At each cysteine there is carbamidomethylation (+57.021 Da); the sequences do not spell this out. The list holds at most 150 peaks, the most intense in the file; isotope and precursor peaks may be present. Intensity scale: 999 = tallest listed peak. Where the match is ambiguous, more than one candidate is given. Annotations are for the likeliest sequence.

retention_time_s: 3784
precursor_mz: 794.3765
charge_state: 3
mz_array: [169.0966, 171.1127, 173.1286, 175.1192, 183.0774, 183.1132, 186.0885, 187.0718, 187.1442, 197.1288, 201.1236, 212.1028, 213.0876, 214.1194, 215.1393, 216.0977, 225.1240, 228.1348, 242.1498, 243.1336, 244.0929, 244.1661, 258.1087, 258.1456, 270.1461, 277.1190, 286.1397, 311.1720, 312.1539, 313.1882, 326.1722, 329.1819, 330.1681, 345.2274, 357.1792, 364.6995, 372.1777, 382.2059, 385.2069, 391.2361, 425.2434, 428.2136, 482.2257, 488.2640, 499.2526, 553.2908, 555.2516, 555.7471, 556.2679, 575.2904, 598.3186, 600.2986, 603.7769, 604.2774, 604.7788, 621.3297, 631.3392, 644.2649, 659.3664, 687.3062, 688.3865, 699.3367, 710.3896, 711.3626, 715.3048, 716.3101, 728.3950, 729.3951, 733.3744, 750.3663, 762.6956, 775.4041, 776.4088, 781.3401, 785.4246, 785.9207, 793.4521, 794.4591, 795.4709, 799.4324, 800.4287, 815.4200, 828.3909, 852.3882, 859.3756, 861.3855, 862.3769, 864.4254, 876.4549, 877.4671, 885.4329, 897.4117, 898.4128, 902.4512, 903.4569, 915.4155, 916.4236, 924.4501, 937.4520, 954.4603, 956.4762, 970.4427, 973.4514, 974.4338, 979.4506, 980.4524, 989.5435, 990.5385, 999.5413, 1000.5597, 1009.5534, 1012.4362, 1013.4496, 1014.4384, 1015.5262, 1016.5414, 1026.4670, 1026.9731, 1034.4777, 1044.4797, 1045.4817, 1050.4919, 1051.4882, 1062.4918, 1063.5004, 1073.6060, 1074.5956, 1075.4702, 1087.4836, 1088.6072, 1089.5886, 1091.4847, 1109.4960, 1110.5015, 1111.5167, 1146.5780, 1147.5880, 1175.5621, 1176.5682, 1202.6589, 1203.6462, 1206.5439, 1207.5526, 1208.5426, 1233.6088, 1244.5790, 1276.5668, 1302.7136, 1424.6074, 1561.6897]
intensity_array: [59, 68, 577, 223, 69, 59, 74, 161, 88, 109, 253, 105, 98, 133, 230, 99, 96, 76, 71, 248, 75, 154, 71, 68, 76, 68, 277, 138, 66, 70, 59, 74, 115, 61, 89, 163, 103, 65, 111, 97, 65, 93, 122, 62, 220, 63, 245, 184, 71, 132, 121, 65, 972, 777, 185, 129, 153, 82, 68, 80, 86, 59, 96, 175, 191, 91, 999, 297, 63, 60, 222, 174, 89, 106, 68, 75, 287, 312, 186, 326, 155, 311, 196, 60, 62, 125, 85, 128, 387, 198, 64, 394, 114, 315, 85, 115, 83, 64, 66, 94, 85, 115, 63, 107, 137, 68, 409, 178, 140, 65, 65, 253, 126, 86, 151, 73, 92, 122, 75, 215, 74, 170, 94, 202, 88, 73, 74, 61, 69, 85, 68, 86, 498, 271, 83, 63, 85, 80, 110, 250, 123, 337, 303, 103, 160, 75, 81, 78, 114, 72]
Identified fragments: a_2 at 173.1286; y_1 at 175.1192; b_2-H2O at 183.1132; b_2 at 201.1236; y_5^2 at 311.1720; b_3-H2O at 312.1539; b_3 at 330.1681; y_3 at 345.2274; b_4-H2O at 425.2434; y_10^2 at 575.2904; y_5 at 621.3297; y_6 at 750.3663; y_13^2 at 781.3401; y_7 at 864.4254; y_8 at 979.4506; y_8 M+1 at 980.4524; y_17^2 at 1026.4670; y_17^2 M+1 at 1026.9731; y_9 at 1050.4919; y_9 M+1 at 1051.4882; y_12 at 1424.6074; y_13 at 1561.6897
Best candidate: SLELTLYHDCVADNEFEIGR
Confidence: 0.90
Modified residues: only the fixed ones
Explained intensity: 13%
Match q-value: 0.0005
Observed mass: 2380.108 Da
Likely interfering peptide: FETEHAISFIPPDGEYELMR, charge 3, m/z 794.38; its peaks: b_2 at 277.1190; b_5 at 644.2649; b_6 at 715.3048; b_7 at 828.3909; y_7 at 897.4117; y_8 at 1012.4362; b_9 at 1062.4918; y_9 at 1109.4960; y_10 at 1206.5439

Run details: Enzyme used for proteolysis: trypsin. Fragmentation technique: HCD.